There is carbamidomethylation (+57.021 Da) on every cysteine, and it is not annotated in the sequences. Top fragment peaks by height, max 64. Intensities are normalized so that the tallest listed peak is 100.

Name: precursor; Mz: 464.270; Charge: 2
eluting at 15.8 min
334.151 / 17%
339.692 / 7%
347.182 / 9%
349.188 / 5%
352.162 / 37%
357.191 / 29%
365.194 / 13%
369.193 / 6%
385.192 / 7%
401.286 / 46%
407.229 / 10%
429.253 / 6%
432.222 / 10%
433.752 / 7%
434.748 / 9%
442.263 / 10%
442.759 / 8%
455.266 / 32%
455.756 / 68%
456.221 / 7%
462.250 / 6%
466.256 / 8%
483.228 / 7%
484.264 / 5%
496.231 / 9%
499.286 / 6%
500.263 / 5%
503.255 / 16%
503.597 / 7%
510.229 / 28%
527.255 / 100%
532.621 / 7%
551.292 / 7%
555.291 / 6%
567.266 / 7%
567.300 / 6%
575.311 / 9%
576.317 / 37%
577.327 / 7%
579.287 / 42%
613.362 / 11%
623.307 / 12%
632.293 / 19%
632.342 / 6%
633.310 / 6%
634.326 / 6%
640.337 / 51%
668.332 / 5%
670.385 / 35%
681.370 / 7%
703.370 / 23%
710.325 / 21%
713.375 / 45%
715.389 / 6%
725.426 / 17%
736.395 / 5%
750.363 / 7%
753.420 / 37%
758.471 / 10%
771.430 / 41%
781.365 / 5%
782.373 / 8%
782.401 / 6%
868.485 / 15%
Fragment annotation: 527.255 [b5], 455.756 [p-NH3 2+], 640.337 [b6], 401.286 [y3], 771.430 [y7], 753.420 [b7], 670.385 [y6], 455.266 [p-H2O 2+], 510.229 [b5-NH3], 725.426 [a7], 623.307 [b6-NH3], 613.362 [y5], 499.286 [y4-NH3], 736.395 [b7-NH3]
Possible sequences: {"RTGPDLLR": "firm"}
Mods: none
Formula: C39H70N14O12
Calculated monoisotopic mass: 926.5298 Da
Share of listed intensity explained: 46%
Likely also present: DVHLNMAK/2 at m/z 464.24, with 349.188 [y3], 352.162 [b3], 576.317 [y5], 579.287 [b5], 710.325 [b6], 713.375 [y6], 781.365 [b7]

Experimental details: The specimen is from Flavobacterium sp. F52. Recorded for this sample: strain: DSM2064 (UW101); material: whole cells; medium: minimal A medium with xyloglucan. Proteins were proteolysed with trypsin. The instrument used was Orbitrap Fusion.